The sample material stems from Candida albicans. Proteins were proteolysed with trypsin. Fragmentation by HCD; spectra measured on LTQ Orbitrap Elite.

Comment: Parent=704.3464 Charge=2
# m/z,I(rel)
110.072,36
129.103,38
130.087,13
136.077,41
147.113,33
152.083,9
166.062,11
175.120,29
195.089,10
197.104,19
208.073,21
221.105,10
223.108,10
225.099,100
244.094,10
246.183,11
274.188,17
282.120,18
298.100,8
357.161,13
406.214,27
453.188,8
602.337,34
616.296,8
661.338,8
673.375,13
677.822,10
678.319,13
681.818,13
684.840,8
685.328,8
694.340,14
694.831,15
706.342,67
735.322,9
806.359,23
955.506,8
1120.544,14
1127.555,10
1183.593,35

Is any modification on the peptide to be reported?
Yes, the peptide has carbamidomethylation on C13.

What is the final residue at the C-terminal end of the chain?
K, that is, lysine.

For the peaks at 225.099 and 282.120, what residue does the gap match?
For a gap of 57.021, the match is glycine (G), with residue mass 57.021.

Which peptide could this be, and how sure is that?
#1 SHGGGGPGQAPVC[Carbamidomethyl]VK 99%

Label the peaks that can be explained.
110.072 is imm. H, 129.103 is y1-H2O, 130.087 is y1-NH3, 147.113 is y1, 195.089 is internal-HG, 197.104 is a2, 225.099 is b2, 246.183 is y2, 282.120 is b3, 357.161 is internal-PVC[Carbamidomethyl], 406.214 is y3, 453.188 is b6, 602.337 is y5, 673.375 is y6, 735.322 is b9, 806.359 is b10, 955.506 is y9, 1183.593 is y13

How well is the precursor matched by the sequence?
Against the calculated m/z of 704.3435, the error is +4.1 ppm.